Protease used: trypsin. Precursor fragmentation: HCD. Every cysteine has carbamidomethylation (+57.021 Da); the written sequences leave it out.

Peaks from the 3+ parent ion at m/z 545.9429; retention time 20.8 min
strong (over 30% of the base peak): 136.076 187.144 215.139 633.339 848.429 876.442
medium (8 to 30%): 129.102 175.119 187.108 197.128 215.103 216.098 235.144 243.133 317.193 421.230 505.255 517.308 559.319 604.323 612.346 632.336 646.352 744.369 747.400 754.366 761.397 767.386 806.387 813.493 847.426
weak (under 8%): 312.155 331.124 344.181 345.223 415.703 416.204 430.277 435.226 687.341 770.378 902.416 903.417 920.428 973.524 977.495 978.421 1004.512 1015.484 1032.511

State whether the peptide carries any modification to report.
No, there is none to report.

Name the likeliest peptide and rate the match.
KSRPDEGVYVCVAR
Chance of being right: 99%
Other candidates: none

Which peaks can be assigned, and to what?
- immonium Y, 136.076
- y4, 505.255
- y1, 175.119
- y6, 767.386
- y5, 604.323
- y13 2+, 754.366
- b7, 770.378
- b8 2+, 435.226
- b9, 1032.511
- y3, 345.223
- a9, 1004.512
- b9-NH3, 1015.484

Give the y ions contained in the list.
y1, y3, y4, y5, y6 and y13.

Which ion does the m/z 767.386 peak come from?
m/z 767.386 is labelled y6, which refers to the last 6 residues (YVCVAR), charge 1+.

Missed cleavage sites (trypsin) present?
Total missed: 1 (after K1).

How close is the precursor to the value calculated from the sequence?
The calculated m/z is 545.9472, so the error is -7.9 ppm.